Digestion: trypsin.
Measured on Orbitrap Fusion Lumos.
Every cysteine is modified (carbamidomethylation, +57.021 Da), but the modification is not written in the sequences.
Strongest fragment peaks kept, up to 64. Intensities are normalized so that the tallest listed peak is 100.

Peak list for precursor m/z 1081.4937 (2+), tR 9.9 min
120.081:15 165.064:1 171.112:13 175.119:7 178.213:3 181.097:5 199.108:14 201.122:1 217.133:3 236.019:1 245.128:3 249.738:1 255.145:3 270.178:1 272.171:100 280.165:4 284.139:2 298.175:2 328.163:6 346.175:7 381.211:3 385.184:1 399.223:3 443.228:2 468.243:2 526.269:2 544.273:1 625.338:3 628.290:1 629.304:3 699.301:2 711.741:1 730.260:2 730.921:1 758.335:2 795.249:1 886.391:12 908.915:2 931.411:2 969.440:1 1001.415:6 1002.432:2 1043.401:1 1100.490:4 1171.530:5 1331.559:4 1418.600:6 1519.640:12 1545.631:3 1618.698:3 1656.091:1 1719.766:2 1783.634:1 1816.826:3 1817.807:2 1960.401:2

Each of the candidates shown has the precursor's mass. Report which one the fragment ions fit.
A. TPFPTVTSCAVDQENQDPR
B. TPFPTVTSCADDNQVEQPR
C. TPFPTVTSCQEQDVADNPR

Candidate A. Matching the b and y ions to the spectrum gives 19 for A, 15 for B and 14 for C.

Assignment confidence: high
Annotation:
y1 175.119
y2 272.171
y5 629.304
y6 758.335
y7 886.391
y8 1001.415
y9 1100.490
y10 1171.530
y11 1331.559
y12 1418.600
y13 1519.640
y14 1618.698
y15 1719.766
y16 1816.826
y16++ 908.915
b2 199.108
b3 346.175
b4 443.228
b5 544.273
y2-NH3 255.145
b2-H2O 181.097
b3-H2O 328.163
b5-H2O 526.269
b6-H2O 625.338
a2 171.112
int(TV) 201.122
int(PF-CO) 217.133
int(PF) 245.128
int(PTV-H2O) 280.165
int(PTV) 298.175
int(PTVT) 399.223
F immonium 120.081